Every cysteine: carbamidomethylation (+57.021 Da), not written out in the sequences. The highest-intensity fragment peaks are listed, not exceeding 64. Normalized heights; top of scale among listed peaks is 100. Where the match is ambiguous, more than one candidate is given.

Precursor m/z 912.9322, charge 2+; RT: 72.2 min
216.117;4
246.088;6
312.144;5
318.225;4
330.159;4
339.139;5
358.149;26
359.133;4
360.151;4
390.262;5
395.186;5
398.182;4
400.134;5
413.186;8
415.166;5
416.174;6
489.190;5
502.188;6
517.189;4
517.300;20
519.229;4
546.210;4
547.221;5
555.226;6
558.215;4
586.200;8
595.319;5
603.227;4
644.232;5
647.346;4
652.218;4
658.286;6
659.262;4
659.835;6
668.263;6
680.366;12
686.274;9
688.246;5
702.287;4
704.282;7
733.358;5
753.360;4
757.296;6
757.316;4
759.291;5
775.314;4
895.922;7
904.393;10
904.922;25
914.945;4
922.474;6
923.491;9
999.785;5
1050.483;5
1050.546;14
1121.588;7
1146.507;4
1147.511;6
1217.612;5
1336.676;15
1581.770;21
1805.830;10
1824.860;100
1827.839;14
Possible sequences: {"GWNMGGTAQELYEAGIK": "secure"}
Mods: none
Elemental formula: C80H121N21O26S
Error: -0.8 ppm
Organism: Flavobacterium johnsoniae
Precursor neutral mass: 1823.850 Da
Residues the ladder does not order: G1-W2, E10-L11, E13-K17
Peak labels: 517.300 y5 | 680.366 y6 | 922.474 y8 | 1050.546 y9 | 1121.588 y10 | 1336.676 y13 | 1581.770 y15 | 358.149 b3 | 489.190 b4 | 546.210 b5 | 603.227 b6 | 704.282 b7 | 775.314 b8 | 659.835 y13-H2O²⁺ | 586.200 b6-NH3 | 686.274 b7-H2O | 757.316 b8-H2O | 216.117 a2 | 330.159 a3 | 1824.860 precursor | 246.088 internal MGG

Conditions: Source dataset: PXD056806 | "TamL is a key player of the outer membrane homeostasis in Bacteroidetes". Organism(s): Flavobacterium johnsoniae. The peptides result from digestion with trypsin. MS used: timsTOF Pro.